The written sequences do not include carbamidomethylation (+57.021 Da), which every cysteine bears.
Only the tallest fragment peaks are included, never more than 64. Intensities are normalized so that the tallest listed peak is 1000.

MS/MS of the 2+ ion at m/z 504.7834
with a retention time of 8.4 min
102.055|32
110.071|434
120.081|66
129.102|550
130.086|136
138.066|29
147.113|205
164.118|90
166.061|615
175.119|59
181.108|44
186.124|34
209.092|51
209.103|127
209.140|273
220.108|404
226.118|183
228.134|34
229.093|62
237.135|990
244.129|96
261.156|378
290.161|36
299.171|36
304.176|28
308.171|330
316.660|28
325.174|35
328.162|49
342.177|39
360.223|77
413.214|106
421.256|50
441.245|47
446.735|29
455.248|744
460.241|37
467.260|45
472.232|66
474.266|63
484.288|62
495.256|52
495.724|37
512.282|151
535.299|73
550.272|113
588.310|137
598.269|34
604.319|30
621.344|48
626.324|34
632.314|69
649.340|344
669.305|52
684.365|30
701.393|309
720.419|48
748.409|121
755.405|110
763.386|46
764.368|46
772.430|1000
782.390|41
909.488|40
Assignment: VHALNNVNK (0.99)
Mods: none; Error: +1.0 ppm; Explained intensity: 75%; Taxon: Homo sapiens; Residues the ladder does not order: none
Fragment assignments:
y1	147.113
y2	261.156
y3	360.223
y4	474.266
y5	588.310
y6	701.393
y7	772.430
y8	909.488
y8++	455.248
b2	237.135
b3	308.171
b4	421.256
b5	535.299
b6	649.340
b6++	325.174
b7	748.409
y1-H2O	129.102
y1-NH3	130.086
y2-NH3	244.129
y6-NH3	684.365
y7-NH3	755.405
y8-NH3++	446.735
b3-H2O	290.161
b6-NH3	632.314
b6-NH3++	316.660
a2	209.140
a6	621.344
a7	720.419
int. HA-CO	181.108
int. HA	209.103
int. LN	228.134
int. NN	229.093
int. ALN	299.171
int. NNV	328.162
int. LNN	342.177
int. ALNN	413.214
int. LNNV	441.245
imm(H)	110.071

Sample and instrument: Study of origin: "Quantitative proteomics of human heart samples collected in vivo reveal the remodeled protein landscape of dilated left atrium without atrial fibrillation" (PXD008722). Source species: Homo sapiens. Recorded for this sample: material: right atrium biopsy; clinical group: mitral valve regurgitation; fraction: 6. The digestion used trypsin. The instrument was Q Exactive, and the fragmentation method was HCD.